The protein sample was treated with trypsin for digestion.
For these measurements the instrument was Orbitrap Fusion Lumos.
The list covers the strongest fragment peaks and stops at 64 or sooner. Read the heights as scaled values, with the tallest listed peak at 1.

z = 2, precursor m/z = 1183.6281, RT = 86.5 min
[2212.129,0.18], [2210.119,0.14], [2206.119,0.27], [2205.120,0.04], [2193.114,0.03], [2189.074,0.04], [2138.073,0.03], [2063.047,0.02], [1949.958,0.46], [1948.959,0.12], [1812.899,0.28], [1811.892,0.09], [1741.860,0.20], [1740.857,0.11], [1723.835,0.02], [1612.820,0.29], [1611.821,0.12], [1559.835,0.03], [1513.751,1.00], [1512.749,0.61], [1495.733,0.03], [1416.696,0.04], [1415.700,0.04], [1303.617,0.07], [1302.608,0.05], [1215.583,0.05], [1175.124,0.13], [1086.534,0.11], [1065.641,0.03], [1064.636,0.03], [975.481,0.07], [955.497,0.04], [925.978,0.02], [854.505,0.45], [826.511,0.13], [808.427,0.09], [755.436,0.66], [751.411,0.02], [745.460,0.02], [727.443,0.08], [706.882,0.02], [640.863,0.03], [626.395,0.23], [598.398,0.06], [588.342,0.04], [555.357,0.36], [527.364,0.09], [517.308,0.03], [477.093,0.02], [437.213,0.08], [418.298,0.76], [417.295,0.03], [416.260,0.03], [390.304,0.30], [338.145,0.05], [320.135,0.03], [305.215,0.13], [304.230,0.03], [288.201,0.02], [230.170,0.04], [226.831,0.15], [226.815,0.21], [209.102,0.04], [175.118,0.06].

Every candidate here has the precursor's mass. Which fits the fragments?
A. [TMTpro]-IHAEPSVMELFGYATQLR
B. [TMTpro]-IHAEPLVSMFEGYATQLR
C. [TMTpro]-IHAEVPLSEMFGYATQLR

Selected: C, [TMTpro]-IHAEVPLSEMFGYATQLR. b and y ions with a match: 16 for A, 18 for B and 24 for C.

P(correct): 99%
Fragment matches:
y1: 175.118
internal HA: 209.102
y2: 288.201
whole tag: 305.215
internal HAE-H2O: 320.135
internal HAE: 338.145
a1: 390.304
y3: 416.260
b1: 418.298
internal HAEV: 437.213
y4: 517.308
a2: 527.364
b2: 555.357
y5: 588.342
a3: 598.398
b3: 626.395
b9^2: 640.863
a4: 727.443
y6: 751.411
b4: 755.436
y7: 808.427
a5: 826.511
b5: 854.505
y8: 955.497
b7: 1064.636
b7 iso1: 1065.641
y9: 1086.534
prec-NH3^2: 1175.124
y10: 1215.583
y11: 1302.608
y11 iso1: 1303.617
y12: 1415.700
y12 iso1: 1416.696
y13-NH3: 1495.733
y13: 1512.749
y13 iso1: 1513.751
y14: 1611.821
y15-NH3: 1723.835
y15: 1740.857
y15 iso1: 1741.860
y16: 1811.892
y17: 1948.959